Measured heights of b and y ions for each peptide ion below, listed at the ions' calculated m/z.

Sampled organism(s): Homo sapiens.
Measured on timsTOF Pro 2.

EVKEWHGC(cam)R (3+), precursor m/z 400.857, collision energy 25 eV
335.150 (88) (y_2)
392.171 (26) (y_3)
529.230 (52) (y_4)
536.261 (26) (y_8 2+)
715.309 (100) (y_5)
844.352 (20) (y_6)

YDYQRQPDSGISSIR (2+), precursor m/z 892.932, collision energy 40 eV
570.219 (45) (b_4)
719.405 (45) (y_7)
854.379 (100) (b_6)
931.484 (55) (y_9)
1066.459 (50) (b_8)

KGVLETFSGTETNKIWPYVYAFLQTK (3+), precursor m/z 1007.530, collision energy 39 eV
248.160 (56) (y_2)
376.219 (9) (y_3)
431.737 (19) (b_8 2+)
527.319 (23) (b_5)
615.332 (33) (y_10 2+)
625.817 (56) (b_12 2+)
628.366 (21) (b_6)
636.372 (21) (y_5)
707.409 (20) (y_6)
708.372 (34) (y_11 2+)
746.886 (11) (b_14 2+)
764.914 (22) (y_12 2+)
775.435 (11) (b_7)
803.428 (100) (b_15 2+)
862.467 (41) (b_8)
870.472 (20) (y_7)
896.467 (54) (b_16 2+)
919.488 (9) (b_9)
969.540 (10) (y_8)
1026.526 (28) (b_18 2+)
1051.552 (59) (y_17 2+)
1229.656 (47) (y_10)
1364.669 (45) (b_13)
1415.736 (37) (y_11)
1446.745 (22) (y_25 2+)
1492.764 (19) (b_14)
1528.820 (21) (y_12)
1605.848 (9) (b_15)

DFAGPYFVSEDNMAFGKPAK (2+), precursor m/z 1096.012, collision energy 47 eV
315.203 (24) (y_3)
391.161 (100) (b_4)
443.298 (13) (y_4)
500.319 (76) (y_5)
647.388 (24) (y_6)
651.277 (23) (b_6)
718.425 (11) (y_7)
798.346 (26) (b_7)
897.414 (42) (b_8)
963.508 (43) (y_9)
1113.489 (53) (b_10)
1207.578 (14) (y_11)
1228.516 (11) (b_11)
1294.610 (24) (y_12)
1393.678 (11) (y_13)
1540.746 (56) (y_14)

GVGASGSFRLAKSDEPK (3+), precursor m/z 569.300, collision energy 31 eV
214.119 (70) (b_3)
244.166 (100) (y_2)
373.208 (25) (y_3)
466.751 (53) (b_10 2+)
575.267 (14) (y_5)
639.346 (62) (y_11 2+)
663.310 (66) (b_8)
667.857 (57) (y_12 2+)
703.362 (32) (y_6)
711.373 (78) (y_13 2+)
746.891 (33) (y_14 2+)
774.399 (33) (y_7)
775.402 (77) (y_15 2+)